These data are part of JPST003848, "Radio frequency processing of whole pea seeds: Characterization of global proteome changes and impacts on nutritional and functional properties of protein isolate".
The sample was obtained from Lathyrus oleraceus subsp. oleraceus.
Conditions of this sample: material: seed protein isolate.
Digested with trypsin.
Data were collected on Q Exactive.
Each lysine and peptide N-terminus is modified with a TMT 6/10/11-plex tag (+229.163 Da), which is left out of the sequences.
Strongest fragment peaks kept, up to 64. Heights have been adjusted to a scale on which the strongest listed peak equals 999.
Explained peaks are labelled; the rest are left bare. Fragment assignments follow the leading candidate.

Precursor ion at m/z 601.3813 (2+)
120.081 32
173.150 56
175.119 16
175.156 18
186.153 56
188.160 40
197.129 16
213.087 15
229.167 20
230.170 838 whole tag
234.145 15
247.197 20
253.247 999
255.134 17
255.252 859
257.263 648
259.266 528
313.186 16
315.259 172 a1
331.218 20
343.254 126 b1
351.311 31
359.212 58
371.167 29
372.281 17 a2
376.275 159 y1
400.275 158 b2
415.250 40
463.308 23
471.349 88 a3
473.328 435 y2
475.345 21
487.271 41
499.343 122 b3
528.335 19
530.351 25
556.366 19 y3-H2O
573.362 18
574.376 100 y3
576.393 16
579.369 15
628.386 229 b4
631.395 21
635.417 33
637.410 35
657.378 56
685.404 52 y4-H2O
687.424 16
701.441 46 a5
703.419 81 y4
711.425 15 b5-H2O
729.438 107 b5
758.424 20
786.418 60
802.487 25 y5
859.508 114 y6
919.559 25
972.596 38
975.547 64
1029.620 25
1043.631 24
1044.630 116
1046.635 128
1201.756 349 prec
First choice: IGVETPK
Confidence in the match: firm, 99%
Mods: only the fixed ones | Chemical formula: C49[13C]8H98N10[15N]2O15 | Calculated monoisotopic mass: 1200.7484 Da | Bonds covered: 6 of 6 | Measured neutral mass: 1200.748 Da